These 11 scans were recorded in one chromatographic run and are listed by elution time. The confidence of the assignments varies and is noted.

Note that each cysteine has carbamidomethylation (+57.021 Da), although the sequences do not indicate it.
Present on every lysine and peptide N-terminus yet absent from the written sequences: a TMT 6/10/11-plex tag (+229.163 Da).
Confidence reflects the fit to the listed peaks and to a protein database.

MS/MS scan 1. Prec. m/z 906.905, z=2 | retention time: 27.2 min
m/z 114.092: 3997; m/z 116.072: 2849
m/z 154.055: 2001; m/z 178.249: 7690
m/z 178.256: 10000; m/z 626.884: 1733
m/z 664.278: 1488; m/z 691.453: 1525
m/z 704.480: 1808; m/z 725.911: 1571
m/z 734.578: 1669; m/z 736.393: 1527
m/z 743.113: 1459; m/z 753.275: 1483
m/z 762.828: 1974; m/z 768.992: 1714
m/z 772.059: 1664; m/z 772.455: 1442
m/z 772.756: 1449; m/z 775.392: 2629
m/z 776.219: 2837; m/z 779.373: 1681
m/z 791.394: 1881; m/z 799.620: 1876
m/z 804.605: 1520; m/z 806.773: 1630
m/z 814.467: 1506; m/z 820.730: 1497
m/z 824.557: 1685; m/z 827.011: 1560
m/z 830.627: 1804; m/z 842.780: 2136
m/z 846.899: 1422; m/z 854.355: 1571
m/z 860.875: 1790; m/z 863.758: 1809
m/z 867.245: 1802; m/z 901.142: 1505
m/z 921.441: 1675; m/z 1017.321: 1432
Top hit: unidentified
Neutral mass: 1811.795 Da

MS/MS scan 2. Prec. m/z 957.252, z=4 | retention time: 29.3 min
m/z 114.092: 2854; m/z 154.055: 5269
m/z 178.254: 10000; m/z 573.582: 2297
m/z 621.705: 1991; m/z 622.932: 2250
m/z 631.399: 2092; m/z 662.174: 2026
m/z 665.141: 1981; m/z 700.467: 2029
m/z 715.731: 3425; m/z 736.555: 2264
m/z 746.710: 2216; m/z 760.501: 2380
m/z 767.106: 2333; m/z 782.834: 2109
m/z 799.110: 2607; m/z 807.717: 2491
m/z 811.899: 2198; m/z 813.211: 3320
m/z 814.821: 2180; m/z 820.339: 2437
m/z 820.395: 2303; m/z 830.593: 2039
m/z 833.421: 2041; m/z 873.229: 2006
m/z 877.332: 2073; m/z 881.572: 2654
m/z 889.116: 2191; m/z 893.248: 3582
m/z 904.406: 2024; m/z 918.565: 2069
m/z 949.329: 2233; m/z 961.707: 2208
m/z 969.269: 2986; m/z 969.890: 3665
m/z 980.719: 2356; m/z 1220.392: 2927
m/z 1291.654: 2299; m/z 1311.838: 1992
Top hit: no peptide assigned
Neutral mass: 3824.979 Da

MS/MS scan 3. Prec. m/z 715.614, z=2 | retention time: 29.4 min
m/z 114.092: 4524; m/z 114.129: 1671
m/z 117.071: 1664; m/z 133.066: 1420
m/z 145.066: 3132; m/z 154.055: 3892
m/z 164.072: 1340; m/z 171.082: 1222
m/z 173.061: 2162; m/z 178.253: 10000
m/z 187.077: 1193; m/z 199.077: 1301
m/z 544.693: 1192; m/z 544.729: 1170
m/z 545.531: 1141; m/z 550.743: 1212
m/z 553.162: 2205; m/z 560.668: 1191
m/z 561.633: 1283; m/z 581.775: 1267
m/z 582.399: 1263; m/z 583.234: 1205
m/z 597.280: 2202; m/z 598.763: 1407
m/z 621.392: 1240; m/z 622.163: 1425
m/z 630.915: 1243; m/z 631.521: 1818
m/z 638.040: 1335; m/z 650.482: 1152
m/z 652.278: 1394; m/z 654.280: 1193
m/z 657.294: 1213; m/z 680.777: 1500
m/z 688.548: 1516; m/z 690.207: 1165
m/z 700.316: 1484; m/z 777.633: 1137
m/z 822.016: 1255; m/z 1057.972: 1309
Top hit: not identified
Neutral mass: 1429.213 Da

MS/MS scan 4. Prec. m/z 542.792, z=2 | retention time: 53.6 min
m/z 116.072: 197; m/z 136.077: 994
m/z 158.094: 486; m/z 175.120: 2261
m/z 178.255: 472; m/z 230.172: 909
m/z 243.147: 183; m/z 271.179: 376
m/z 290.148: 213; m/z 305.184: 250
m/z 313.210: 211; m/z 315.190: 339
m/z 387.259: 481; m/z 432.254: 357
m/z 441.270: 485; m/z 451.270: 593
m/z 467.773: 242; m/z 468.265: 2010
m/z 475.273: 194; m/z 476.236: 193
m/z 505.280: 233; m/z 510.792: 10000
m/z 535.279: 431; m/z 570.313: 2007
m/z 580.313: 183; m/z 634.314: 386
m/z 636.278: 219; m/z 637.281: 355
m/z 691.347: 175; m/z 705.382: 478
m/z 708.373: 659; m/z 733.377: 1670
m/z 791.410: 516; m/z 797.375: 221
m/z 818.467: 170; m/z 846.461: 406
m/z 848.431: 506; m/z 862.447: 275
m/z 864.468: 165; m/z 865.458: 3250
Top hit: M[Oxidation]TGDFIR
Confidence: likely
Neutral mass: 1083.569 Da
Explained peaks:
m/z 116.072: 197 = ?; m/z 136.077: 994 = ?
m/z 158.094: 486 = y1-17; m/z 175.120: 2261 = y1
m/z 178.255: 472 = ?; m/z 230.172: 909 = whole tag
m/z 243.147: 183 = ?; m/z 271.179: 376 = y2-17
m/z 290.148: 213 = ?; m/z 305.184: 250 = ?
m/z 313.210: 211 = ?; m/z 315.190: 339 = ?
m/z 387.259: 481 = ?; m/z 432.254: 357 = ?
m/z 441.270: 485 = ?; m/z 451.270: 593 = ?
m/z 467.773: 242 = ?; m/z 468.265: 2010 = ?
m/z 475.273: 194 = ?; m/z 476.236: 193 = ?
m/z 505.280: 233 = ?; m/z 510.792: 10000 = ?
m/z 535.279: 431 = b3; m/z 570.313: 2007 = ?
m/z 580.313: 183 = ?; m/z 634.314: 386 = ?
m/z 636.278: 219 = ?; m/z 637.281: 355 = ?
m/z 691.347: 175 = y6-17; m/z 705.382: 478 = ?
m/z 708.373: 659 = y6; m/z 733.377: 1670 = ?
m/z 791.410: 516 = ?; m/z 797.375: 221 = b5
m/z 818.467: 170 = ?; m/z 846.461: 406 = b6-64
m/z 848.431: 506 = ?; m/z 862.447: 275 = ?
m/z 864.468: 165 = ?; m/z 865.458: 3250 = ?

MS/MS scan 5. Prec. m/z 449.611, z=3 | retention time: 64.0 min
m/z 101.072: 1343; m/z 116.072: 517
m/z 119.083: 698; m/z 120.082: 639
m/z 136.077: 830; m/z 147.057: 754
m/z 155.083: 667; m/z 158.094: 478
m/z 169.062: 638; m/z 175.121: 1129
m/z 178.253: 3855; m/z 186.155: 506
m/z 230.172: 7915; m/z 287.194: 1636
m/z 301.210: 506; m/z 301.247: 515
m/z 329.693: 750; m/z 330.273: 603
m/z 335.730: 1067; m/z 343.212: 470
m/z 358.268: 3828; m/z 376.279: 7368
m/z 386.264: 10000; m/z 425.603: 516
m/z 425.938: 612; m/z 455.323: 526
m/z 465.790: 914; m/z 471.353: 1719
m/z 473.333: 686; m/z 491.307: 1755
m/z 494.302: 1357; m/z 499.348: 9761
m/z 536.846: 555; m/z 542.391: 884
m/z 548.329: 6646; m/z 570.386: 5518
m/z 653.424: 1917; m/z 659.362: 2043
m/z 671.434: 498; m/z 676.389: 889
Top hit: GVIATQGDK
Confidence: near certain
Share of listed intensity explained: 77%
Protein: Fumarate reductase/succinate dehydrogenase flavoprotein domain protein (Dhaf_2538, B8FUF1)
Neutral mass: 1345.811 Da
Explained peaks:
m/z 101.072: 1343 = imm(Q); m/z 116.072: 517 = ?
m/z 119.083: 698 = ?; m/z 120.082: 639 = ?
m/z 136.077: 830 = ?; m/z 147.057: 754 = ?
m/z 155.083: 667 = ?; m/z 158.094: 478 = ?
m/z 169.062: 638 = ?; m/z 175.121: 1129 = ?
m/z 178.253: 3855 = ?; m/z 186.155: 506 = ?
m/z 230.172: 7915 = whole tag; m/z 287.194: 1636 = b1
m/z 301.210: 506 = ?; m/z 301.247: 515 = ?
m/z 329.693: 750 = y4-18^2+; m/z 330.273: 603 = ?
m/z 335.730: 1067 = ?; m/z 343.212: 470 = ?
m/z 358.268: 3828 = a2; m/z 376.279: 7368 = y1
m/z 386.264: 10000 = b2; m/z 425.603: 516 = ?
m/z 425.938: 612 = ?; m/z 455.323: 526 = ?
m/z 465.790: 914 = ?; m/z 471.353: 1719 = a3
m/z 473.333: 686 = ?; m/z 491.307: 1755 = y2
m/z 494.302: 1357 = ?; m/z 499.348: 9761 = b3
m/z 536.846: 555 = ?; m/z 542.391: 884 = a4
m/z 548.329: 6646 = y3; m/z 570.386: 5518 = b4
m/z 653.424: 1917 = b5-18; m/z 659.362: 2043 = y4-17
m/z 671.434: 498 = b5; m/z 676.389: 889 = y4

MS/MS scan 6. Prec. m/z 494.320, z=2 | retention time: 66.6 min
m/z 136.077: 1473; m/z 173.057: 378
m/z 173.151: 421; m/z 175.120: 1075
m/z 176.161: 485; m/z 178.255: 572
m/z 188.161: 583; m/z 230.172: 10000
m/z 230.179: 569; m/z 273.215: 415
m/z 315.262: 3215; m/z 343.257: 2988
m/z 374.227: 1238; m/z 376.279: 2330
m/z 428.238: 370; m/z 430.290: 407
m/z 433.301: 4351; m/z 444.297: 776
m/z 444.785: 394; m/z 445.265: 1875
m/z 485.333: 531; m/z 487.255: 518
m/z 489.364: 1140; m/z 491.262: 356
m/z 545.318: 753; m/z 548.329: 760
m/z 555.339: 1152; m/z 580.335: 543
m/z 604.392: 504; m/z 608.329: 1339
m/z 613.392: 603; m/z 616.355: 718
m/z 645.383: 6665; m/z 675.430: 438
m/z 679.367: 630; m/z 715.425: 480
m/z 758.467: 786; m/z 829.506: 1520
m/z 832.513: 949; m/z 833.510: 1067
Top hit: no peptide assigned
Neutral mass: 986.625 Da

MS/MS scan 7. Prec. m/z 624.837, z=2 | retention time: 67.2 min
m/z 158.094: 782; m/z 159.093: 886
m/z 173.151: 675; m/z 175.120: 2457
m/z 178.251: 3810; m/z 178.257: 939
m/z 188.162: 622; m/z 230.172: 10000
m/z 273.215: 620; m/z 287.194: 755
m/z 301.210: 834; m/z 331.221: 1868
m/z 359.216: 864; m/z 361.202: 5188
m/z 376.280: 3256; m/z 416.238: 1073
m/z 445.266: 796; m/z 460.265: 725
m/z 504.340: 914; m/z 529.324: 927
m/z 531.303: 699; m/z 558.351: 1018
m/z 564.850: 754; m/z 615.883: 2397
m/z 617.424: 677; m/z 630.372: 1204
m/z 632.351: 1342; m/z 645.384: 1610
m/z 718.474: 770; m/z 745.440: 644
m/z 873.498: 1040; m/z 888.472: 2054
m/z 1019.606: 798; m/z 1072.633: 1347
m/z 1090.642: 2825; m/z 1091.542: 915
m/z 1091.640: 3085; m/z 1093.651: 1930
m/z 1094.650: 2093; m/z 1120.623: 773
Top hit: ASGISQDWR
Confidence: very likely
Share of listed intensity explained: 40%
Protein: NADH dehydrogenase (Ubiquinone) 30 kDa subunit (Dhaf_4284, B8FUL9)
Neutral mass: 1247.659 Da
Explained peaks:
m/z 158.094: 782 = y1-17; m/z 159.093: 886 = imm(W)
m/z 173.151: 675 = ?; m/z 175.120: 2457 = y1
m/z 178.251: 3810 = ?; m/z 178.257: 939 = ?
m/z 188.162: 622 = ?; m/z 230.172: 10000 = whole tag
m/z 273.215: 620 = a1; m/z 287.194: 755 = ?
m/z 301.210: 834 = b1; m/z 331.221: 1868 = ?
m/z 359.216: 864 = ?; m/z 361.202: 5188 = y2
m/z 376.280: 3256 = ?; m/z 416.238: 1073 = ?
m/z 445.266: 796 = b3; m/z 460.265: 725 = ?
m/z 504.340: 914 = ?; m/z 529.324: 927 = ?
m/z 531.303: 699 = ?; m/z 558.351: 1018 = b4
m/z 564.850: 754 = ?; m/z 615.883: 2397 = ?
m/z 617.424: 677 = ?; m/z 630.372: 1204 = ?
m/z 632.351: 1342 = ?; m/z 645.384: 1610 = b5
m/z 718.474: 770 = ?; m/z 745.440: 644 = ?
m/z 873.498: 1040 = ?; m/z 888.472: 2054 = b7
m/z 1019.606: 798 = ?; m/z 1072.633: 1347 = ?
m/z 1090.642: 2825 = ?; m/z 1091.542: 915 = ?
m/z 1091.640: 3085 = ?; m/z 1093.651: 1930 = ?
m/z 1094.650: 2093 = ?; m/z 1120.623: 773 = ?

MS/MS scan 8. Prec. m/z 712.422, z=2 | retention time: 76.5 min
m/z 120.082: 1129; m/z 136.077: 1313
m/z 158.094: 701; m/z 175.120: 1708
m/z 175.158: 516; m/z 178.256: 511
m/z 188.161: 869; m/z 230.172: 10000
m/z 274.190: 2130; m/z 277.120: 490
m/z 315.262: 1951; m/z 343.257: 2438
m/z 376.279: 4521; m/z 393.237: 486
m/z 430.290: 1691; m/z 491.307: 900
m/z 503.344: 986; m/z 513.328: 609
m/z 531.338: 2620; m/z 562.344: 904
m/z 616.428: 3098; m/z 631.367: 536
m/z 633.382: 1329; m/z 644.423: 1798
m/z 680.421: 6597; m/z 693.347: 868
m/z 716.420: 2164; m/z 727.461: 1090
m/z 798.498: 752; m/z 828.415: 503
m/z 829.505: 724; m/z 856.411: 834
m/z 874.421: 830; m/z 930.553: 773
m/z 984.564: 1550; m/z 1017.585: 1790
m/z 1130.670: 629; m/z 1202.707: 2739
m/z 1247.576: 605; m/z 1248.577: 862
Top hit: LSTIM[Oxidation]AADK
Confidence: near certain
Share of listed intensity explained: 73%
Protein: ABC transporter related (Dhaf_0341, B8G1N5)
Neutral mass: 1422.829 Da
Explained peaks:
m/z 120.082: 1129 = ?; m/z 136.077: 1313 = ?
m/z 158.094: 701 = ?; m/z 175.120: 1708 = ?
m/z 175.158: 516 = ?; m/z 178.256: 511 = ?
m/z 188.161: 869 = ?; m/z 230.172: 10000 = whole tag
m/z 274.190: 2130 = ?; m/z 277.120: 490 = ?
m/z 315.262: 1951 = a1; m/z 343.257: 2438 = b1
m/z 376.279: 4521 = y1; m/z 393.237: 486 = ?
m/z 430.290: 1691 = b2; m/z 491.307: 900 = y2
m/z 503.344: 986 = a3; m/z 513.328: 609 = b3-18
m/z 531.338: 2620 = b3; m/z 562.344: 904 = y3
m/z 616.428: 3098 = a4; m/z 631.367: 536 = ?
m/z 633.382: 1329 = y4; m/z 644.423: 1798 = b4
m/z 680.421: 6597 = precursor-64^2+; m/z 693.347: 868 = ?
m/z 716.420: 2164 = y5-64; m/z 727.461: 1090 = b5-64
m/z 798.498: 752 = b6-64; m/z 828.415: 503 = ?
m/z 829.505: 724 = y6-64; m/z 856.411: 834 = ?
m/z 874.421: 830 = ?; m/z 930.553: 773 = y7-64
m/z 984.564: 1550 = b8-64; m/z 1017.585: 1790 = y8-64
m/z 1130.670: 629 = ?; m/z 1202.707: 2739 = ?
m/z 1247.576: 605 = ?; m/z 1248.577: 862 = ?

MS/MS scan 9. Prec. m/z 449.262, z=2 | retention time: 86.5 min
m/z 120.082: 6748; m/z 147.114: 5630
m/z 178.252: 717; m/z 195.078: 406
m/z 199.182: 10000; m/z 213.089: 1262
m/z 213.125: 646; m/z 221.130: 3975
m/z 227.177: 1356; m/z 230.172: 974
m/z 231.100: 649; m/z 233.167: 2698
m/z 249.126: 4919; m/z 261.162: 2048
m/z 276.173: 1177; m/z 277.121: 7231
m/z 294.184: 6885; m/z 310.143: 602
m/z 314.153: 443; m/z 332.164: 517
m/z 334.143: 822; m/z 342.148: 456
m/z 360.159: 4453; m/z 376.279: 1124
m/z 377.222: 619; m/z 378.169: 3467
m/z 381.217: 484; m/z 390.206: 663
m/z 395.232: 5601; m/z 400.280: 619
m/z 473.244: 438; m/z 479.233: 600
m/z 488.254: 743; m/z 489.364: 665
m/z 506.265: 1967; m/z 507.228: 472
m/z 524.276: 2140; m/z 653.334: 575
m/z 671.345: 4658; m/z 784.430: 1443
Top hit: none found
Neutral mass: 896.509 Da

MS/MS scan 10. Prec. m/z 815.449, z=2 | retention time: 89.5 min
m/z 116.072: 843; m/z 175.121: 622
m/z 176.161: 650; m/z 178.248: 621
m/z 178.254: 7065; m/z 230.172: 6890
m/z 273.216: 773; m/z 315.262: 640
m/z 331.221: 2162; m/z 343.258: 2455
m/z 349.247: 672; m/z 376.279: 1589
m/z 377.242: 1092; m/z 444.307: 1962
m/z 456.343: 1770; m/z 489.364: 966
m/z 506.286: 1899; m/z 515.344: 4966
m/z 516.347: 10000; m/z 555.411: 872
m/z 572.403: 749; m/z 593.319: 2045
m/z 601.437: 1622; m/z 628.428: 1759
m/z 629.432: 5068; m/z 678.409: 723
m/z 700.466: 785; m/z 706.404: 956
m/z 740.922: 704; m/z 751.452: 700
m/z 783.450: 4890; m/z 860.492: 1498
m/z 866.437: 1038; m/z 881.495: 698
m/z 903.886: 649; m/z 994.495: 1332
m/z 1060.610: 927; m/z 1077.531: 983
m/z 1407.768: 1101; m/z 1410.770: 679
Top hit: FESICQM[Oxidation]LK
Confidence: very likely
Share of listed intensity explained: 38%
Protein: DUF3786 domain-containing protein (Dhaf_2562, B8FV80)
Neutral mass: 1628.883 Da
Explained peaks:
m/z 116.072: 843 = ?; m/z 175.121: 622 = ?
m/z 176.161: 650 = ?; m/z 178.248: 621 = ?
m/z 178.254: 7065 = ?; m/z 230.172: 6890 = whole tag
m/z 273.216: 773 = ?; m/z 315.262: 640 = ?
m/z 331.221: 2162 = ?; m/z 343.258: 2455 = ?
m/z 349.247: 672 = a1; m/z 376.279: 1589 = y1
m/z 377.242: 1092 = b1; m/z 444.307: 1962 = ?
m/z 456.343: 1770 = ?; m/z 489.364: 966 = y2
m/z 506.286: 1899 = b2; m/z 515.344: 4966 = ?
m/z 516.347: 10000 = ?; m/z 555.411: 872 = ?
m/z 572.403: 749 = y3-64; m/z 593.319: 2045 = b3
m/z 601.437: 1622 = ?; m/z 628.428: 1759 = ?
m/z 629.432: 5068 = ?; m/z 678.409: 723 = a4
m/z 700.466: 785 = y4-64; m/z 706.404: 956 = b4
m/z 740.922: 704 = ?; m/z 751.452: 700 = ?
m/z 783.450: 4890 = precursor-64^2+; m/z 860.492: 1498 = y5-64
m/z 866.437: 1038 = b5; m/z 881.495: 698 = ?
m/z 903.886: 649 = ?; m/z 994.495: 1332 = b6
m/z 1060.610: 927 = y7-64; m/z 1077.531: 983 = b7-64
m/z 1407.768: 1101 = ?; m/z 1410.770: 679 = ?

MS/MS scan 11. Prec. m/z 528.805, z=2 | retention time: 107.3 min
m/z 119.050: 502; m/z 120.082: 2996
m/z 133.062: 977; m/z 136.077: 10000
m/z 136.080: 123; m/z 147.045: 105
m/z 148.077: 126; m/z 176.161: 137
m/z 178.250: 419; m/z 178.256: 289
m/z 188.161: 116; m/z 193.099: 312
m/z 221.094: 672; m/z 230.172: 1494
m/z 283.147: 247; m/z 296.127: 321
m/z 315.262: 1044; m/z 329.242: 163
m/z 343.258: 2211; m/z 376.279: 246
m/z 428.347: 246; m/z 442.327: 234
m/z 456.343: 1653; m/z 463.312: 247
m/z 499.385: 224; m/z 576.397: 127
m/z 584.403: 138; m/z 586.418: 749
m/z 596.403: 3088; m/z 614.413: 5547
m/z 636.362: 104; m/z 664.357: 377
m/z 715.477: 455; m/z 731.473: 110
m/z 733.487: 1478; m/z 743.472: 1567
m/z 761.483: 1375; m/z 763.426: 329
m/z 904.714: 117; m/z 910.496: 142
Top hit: IIASFYGG
Confidence: likely
Neutral mass: 1055.595 Da
Explained peaks:
m/z 119.050: 502 = ?; m/z 120.082: 2996 = imm(F)
m/z 133.062: 977 = y2; m/z 136.077: 10000 = imm(Y)
m/z 136.080: 123 = ?; m/z 147.045: 105 = ?
m/z 148.077: 126 = ?; m/z 176.161: 137 = ?
m/z 178.250: 419 = ?; m/z 178.256: 289 = ?
m/z 188.161: 116 = ?; m/z 193.099: 312 = internal YG-28
m/z 221.094: 672 = internal YG; m/z 230.172: 1494 = whole tag
m/z 283.147: 247 = ?; m/z 296.127: 321 = y3
m/z 315.262: 1044 = a1; m/z 329.242: 163 = ?
m/z 343.258: 2211 = b1; m/z 376.279: 246 = ?
m/z 428.347: 246 = a2; m/z 442.327: 234 = ?
m/z 456.343: 1653 = b2; m/z 463.312: 247 = ?
m/z 499.385: 224 = a3; m/z 576.397: 127 = ?
m/z 584.403: 138 = ?; m/z 586.418: 749 = a4
m/z 596.403: 3088 = b4-18; m/z 614.413: 5547 = b4
m/z 636.362: 104 = ?; m/z 664.357: 377 = ?
m/z 715.477: 455 = ?; m/z 731.473: 110 = ?
m/z 733.487: 1478 = a5; m/z 743.472: 1567 = b5-18
m/z 761.483: 1375 = b5; m/z 763.426: 329 = ?
m/z 904.714: 117 = ?; m/z 910.496: 142 = ?

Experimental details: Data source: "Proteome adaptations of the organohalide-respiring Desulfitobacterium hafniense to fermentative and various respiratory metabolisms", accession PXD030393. The sample comes from Desulfitobacterium hafniense DCB-2. Sample conditions: strain: DCB-2; material: cells; extract: OFF-Gel peptide fraction; fraction: 06. Protease for the digest: trypsin. How were the spectra acquired? On Orbitrap Fusion Lumos, using HCD.